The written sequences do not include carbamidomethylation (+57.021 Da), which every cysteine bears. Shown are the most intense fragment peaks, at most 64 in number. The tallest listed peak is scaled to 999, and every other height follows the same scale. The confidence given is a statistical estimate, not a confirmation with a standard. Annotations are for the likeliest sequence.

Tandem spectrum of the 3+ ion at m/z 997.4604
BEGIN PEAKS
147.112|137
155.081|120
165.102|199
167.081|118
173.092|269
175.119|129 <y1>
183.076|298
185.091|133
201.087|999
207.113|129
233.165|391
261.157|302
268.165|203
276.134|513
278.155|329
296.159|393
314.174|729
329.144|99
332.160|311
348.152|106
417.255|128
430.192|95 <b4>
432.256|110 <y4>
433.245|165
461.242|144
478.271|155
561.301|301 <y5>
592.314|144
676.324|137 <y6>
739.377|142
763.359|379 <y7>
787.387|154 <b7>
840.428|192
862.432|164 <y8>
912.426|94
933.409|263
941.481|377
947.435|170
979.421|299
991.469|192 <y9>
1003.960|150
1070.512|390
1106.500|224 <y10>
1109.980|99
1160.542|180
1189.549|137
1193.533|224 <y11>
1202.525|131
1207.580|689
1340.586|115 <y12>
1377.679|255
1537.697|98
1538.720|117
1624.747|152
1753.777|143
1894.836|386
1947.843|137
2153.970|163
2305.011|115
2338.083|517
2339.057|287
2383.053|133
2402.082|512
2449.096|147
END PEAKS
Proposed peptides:
1. KDDAPLFLNDTSAFDFSDEVSDEGLSR (good, 90%)
Modified residues: none
Molecular formula: C129H192N32O50
Calculated mass: 2989.3465 Da
Matched intensity: 15%
Backbone bonds with an ion: 12 of 26
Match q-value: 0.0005
Protein match: Probable proton-coupled zinc antiporter SLC30A4 (Slc30a4, A0A9J7H320)
Neutral mass: 2989.359 Da

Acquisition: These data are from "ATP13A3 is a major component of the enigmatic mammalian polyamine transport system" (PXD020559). The sample is from Cricetulus griseus. Sample details: strain: CHO cells; material: cells; extract: membrane fraction. The digestion used trypsin. Instrument | Q Exactive HF. These are deconvoluted peaks, so an ion of higher charge, the precursor included, can appear at its 1+ m/z.